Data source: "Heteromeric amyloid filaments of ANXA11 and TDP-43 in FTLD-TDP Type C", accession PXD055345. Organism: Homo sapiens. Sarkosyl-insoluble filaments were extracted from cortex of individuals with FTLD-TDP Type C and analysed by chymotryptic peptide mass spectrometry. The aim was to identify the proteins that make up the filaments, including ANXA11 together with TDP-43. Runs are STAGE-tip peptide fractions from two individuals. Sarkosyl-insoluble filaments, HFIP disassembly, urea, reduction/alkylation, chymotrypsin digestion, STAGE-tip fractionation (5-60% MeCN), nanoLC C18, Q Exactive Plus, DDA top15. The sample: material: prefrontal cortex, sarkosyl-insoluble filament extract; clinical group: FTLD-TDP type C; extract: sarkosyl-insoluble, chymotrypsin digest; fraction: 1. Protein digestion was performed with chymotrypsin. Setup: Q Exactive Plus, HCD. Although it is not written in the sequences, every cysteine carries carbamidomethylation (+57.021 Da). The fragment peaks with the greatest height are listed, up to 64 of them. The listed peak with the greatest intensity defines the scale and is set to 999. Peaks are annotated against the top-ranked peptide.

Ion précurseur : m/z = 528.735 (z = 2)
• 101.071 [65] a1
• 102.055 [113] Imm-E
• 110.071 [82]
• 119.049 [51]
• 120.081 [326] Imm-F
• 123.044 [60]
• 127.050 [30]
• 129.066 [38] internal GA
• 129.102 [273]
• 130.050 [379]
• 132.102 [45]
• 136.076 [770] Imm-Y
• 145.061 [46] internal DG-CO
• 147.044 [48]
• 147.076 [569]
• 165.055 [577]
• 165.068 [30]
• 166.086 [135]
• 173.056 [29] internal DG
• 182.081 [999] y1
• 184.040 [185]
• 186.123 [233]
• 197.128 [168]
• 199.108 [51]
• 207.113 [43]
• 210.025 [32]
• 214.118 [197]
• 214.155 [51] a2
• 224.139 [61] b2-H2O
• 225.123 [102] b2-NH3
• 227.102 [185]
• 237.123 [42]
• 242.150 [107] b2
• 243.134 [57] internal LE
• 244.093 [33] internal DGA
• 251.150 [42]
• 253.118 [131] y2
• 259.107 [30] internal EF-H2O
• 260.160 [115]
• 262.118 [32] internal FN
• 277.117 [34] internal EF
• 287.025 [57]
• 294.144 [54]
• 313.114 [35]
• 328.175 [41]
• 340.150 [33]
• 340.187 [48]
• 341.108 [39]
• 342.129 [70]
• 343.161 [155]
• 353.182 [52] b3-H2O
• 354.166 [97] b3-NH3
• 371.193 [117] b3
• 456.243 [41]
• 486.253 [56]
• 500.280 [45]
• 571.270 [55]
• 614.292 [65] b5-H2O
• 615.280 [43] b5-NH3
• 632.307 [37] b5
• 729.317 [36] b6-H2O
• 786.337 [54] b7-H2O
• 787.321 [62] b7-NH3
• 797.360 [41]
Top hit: QLEFNDGAY
Estimated probability: 99%
Close rivals: none in contention
PTMs: none
Formula: C47H65N11O17
Calculated monoisotopic mass: 1055.4560 Da
Cleavages seen: 5 of 8
Source protein: Fascin (FSCN1, Q16658)
Residues: 415-423
Species: Homo sapiens
Residues the ladder does not order: Q1-L2, F4-N5, D6-G7